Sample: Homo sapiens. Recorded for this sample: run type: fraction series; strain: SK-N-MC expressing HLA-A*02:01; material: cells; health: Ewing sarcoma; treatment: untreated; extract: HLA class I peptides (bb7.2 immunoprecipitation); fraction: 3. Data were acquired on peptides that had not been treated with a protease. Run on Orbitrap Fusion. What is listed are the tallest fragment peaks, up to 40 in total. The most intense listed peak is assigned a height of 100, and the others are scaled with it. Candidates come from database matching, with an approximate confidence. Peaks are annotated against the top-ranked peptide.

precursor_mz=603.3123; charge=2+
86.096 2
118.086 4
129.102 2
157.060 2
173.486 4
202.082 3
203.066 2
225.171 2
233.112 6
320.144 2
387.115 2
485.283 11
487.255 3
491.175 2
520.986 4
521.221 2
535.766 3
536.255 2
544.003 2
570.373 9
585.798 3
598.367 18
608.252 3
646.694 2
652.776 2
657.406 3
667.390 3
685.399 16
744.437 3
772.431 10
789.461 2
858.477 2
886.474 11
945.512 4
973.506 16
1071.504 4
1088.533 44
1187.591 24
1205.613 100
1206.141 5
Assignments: 86.096 -> immonium L/I; 118.086 -> y1; 202.082 -> internal SN; 203.066 -> internal SD; 233.112 -> y2; 320.144 -> y3; 485.283 -> b4; 487.255 -> b9²⁺; 521.221 -> y5; 535.766 -> b10-H2O²⁺; 536.255 -> b10-NH3²⁺; 570.373 -> a5; 598.367 -> b5; 608.252 -> y6; 657.406 -> a6; 667.390 -> b6-H2O; 685.399 -> b6; 744.437 -> a7; 772.431 -> b7; 858.477 -> a8; 886.474 -> b8; 945.512 -> a9; 973.506 -> b9; 1071.504 -> b10-NH3; 1088.533 -> b10; 1205.613 -> precursor
Suggested sequence: RLTNLSSNSDV
ID confidence: 0.99
Could also be: nothing close
Modified residues: none
Calculated mass: 1204.6048 Da
Precursor error: +4.4 ppm
Intensity explained: 83%
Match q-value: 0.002
Protein match: Trophoblast glycoprotein (TPBG, Q13641)
Location: 410-420
Organism: Homo sapiens
Measured neutral mass: 1204.610 Da
Order not shown by the fragments: R1-N4